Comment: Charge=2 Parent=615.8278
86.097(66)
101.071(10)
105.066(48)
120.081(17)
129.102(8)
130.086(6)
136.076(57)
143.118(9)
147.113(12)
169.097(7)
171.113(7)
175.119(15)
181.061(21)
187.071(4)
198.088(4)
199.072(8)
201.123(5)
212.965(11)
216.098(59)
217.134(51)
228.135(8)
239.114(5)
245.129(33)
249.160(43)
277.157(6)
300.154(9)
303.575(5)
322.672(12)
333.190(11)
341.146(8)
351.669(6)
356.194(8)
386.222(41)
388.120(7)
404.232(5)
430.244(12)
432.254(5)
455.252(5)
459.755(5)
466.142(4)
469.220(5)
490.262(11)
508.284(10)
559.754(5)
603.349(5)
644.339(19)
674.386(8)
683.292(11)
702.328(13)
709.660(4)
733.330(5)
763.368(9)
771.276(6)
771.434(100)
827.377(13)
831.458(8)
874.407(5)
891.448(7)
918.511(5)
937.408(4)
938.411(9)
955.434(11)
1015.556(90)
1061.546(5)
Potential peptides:
1) SQPFPAISVER (confidence 99%)
Mods: none
Calculated monoisotopic mass: 1229.6404 Da
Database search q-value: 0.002
Protein match: Low-density lipoprotein receptor-related protein 2 (LRP2, F1N6H1)
Residues: 2405-2415
Species: Bos taurus
Observed mass: 1229.641 Da
Specificity: one end was not made by the enzyme
Stretches of unproven order: S1-Q2, S8-E10
Ions assigned:
86.097(66) = imm(L/I)
101.071(10) = imm(Q)
105.066(48) = none
120.081(17) = imm(F)
129.102(8) = none
130.086(6) = none
136.076(57) = none
143.118(9) = none
147.113(12) = none
169.097(7) = internal PA
171.113(7) = none
175.119(15) = y1
181.061(21) = none
187.071(4) = none
198.088(4) = b2-H2O
199.072(8) = b2-NH3
201.123(5) = internal IS
212.965(11) = none
216.098(59) = b2
217.134(51) = internal PF-CO
228.135(8) = none
239.114(5) = none
245.129(33) = internal PF
249.160(43) = none
277.157(6) = none
300.154(9) = none
303.575(5) = none
322.672(12) = none
333.190(11) = none
341.146(8) = none
351.669(6) = none
356.194(8) = none
386.222(41) = y7(2+)
388.120(7) = none
404.232(5) = none
430.244(12) = none
432.254(5) = none
455.252(5) = none
459.755(5) = y8(2+)
466.142(4) = none
469.220(5) = none
490.262(11) = y4
508.284(10) = y9(2+)
559.754(5) = none
603.349(5) = y5
644.339(19) = none
674.386(8) = y6
683.292(11) = none
702.328(13) = none
709.660(4) = none
733.330(5) = none
763.368(9) = none
771.276(6) = none
771.434(100) = y7
827.377(13) = none
831.458(8) = none
874.407(5) = none
891.448(7) = none
918.511(5) = y8
937.408(4) = none
938.411(9) = none
955.434(11) = none
1015.556(90) = y9
1061.546(5) = none

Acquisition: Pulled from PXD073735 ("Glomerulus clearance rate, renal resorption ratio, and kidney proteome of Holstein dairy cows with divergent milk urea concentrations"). Organism of origin: Bos taurus. Experimental condition: strain: German Holstein; material: kidney cortex and medulla; medium: total mixed ration, 15% crude protein. Protein cleavage by trypsin. Source instrument: Q Exactive HF.